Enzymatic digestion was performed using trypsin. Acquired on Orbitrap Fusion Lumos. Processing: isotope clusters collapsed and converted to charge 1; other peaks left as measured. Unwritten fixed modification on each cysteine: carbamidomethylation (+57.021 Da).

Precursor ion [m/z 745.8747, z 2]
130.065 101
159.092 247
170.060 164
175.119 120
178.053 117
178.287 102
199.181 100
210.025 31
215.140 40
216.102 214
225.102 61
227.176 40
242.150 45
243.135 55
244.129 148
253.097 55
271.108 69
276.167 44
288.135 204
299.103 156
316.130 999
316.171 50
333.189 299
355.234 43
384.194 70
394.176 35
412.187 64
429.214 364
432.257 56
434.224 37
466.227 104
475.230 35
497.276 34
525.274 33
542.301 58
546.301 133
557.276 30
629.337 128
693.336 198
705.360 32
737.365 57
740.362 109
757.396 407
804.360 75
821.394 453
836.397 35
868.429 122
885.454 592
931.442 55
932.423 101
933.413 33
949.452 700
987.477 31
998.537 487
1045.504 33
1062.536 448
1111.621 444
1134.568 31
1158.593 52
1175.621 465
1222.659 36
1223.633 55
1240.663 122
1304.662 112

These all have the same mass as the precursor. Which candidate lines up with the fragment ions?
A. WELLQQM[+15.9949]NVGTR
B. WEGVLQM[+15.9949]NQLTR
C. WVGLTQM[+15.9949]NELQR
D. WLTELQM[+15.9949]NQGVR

Answer: A, WELLQQM[+15.9949]NVGTR. How many b and y ions match? 15 for A, 5 for B, 2 for C and 2 for D.

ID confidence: near certain
Peak identities:
m/z 316.130: b2
m/z 949.452: y8
m/z 885.454: y8-CH4SO
m/z 998.537: y9-CH4SO
m/z 1175.621: y10
m/z 821.394: y7
m/z 1062.536: y9
m/z 1111.621: y10-CH4SO
m/z 757.396: y7-CH4SO
m/z 429.214: b3
m/z 333.189: y3
m/z 159.092: immonium W
m/z 288.135: a2
m/z 693.336: y6
m/z 546.301: y5
m/z 629.337: y6-CH4SO
m/z 1240.663: y11-CH4SO
m/z 175.119: y1
m/z 1304.662: y11
m/z 466.227: y8-H2O 2+
m/z 932.423: y8-NH3
m/z 199.181: int. LL-CO
m/z 542.301: b4
m/z 737.365: precursor-NH3 2+
m/z 432.257: y4
m/z 931.442: y8-H2O
m/z 243.135: int. EL
m/z 1158.593: y10-NH3
m/z 242.150: int. LQ
m/z 276.167: y2
m/z 355.234: int. LLQ
m/z 227.176: int. LL
m/z 215.140: int. EL-CO
m/z 475.230: y8 2+
m/z 1045.504: y9-NH3